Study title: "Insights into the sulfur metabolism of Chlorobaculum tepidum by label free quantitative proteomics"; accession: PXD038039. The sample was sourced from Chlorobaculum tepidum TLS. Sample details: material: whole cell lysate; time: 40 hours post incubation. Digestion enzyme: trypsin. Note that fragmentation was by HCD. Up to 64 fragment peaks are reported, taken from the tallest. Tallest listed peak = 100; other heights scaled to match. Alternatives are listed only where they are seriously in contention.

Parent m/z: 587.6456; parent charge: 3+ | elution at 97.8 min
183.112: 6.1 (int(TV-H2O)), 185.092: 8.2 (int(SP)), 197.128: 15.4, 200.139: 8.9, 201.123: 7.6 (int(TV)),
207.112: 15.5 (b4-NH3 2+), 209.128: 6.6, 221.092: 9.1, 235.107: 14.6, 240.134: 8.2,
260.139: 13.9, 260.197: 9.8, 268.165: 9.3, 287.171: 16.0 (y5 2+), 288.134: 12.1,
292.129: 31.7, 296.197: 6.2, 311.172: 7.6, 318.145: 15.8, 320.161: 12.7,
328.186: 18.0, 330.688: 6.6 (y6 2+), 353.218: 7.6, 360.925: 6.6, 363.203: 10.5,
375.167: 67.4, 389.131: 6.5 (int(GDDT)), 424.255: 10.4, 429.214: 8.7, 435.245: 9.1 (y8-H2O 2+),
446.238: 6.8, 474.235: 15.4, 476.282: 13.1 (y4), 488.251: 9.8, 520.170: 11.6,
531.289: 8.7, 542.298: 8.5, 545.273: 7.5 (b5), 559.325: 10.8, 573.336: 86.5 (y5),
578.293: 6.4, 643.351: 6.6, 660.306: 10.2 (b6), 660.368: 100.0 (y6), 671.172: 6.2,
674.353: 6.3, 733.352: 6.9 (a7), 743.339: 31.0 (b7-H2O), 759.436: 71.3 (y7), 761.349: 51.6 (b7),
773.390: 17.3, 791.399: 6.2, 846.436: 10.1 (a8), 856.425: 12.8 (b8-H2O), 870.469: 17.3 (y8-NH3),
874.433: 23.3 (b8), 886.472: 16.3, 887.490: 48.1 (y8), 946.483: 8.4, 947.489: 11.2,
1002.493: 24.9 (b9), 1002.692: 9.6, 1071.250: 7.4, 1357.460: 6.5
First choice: KIMGDDTIQVSPTTVR (secure)
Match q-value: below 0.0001
Species: Chlorobaculum tepidum
Observed mass: 1759.915 Da
Residues whose order the peaks leave open: K1-D5, T13-R16